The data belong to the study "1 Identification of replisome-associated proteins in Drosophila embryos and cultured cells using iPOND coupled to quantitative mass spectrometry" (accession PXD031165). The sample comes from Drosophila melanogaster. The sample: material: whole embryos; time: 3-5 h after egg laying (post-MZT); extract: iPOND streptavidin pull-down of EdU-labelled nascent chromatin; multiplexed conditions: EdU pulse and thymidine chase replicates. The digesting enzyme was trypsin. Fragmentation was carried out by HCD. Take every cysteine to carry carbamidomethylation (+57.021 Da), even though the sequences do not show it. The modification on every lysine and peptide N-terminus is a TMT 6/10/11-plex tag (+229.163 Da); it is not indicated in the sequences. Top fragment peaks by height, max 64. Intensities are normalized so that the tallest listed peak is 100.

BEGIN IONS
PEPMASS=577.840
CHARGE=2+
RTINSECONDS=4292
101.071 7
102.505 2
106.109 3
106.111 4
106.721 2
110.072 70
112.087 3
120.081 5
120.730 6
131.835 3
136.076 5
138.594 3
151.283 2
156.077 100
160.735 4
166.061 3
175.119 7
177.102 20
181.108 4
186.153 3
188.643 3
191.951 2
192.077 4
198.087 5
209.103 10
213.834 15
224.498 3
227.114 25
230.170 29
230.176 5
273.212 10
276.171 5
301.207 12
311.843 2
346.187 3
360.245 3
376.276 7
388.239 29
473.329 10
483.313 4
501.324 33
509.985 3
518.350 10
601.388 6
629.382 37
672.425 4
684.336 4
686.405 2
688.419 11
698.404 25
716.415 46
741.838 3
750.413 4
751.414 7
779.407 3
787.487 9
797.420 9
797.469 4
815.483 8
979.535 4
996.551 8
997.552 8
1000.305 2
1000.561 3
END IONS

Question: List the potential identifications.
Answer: ASIQSVLAH
Confidence: confident

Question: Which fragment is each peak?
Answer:
ion	m/z
imm(Q)	101.071
imm(H)	110.072
y1	156.077
y2-H2O	209.103
y2	227.114
cleaved tag	230.170
a1	273.212
b1	301.207
a2	360.245
b2	388.239
a3	473.329
b3-H2O	483.313
b3	501.324
a4	601.388
b4	629.382
a5	688.419
b5-H2O	698.404
b5	716.415
y7-NH3	750.413
a6	787.487
b6-H2O	797.469
b6	815.483

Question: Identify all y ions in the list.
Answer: y1 and y2.

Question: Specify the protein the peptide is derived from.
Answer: Jabba, isoform C (Jabba, B7YZK5), residues 489 to 497; number of other genes with the same peptide: 1.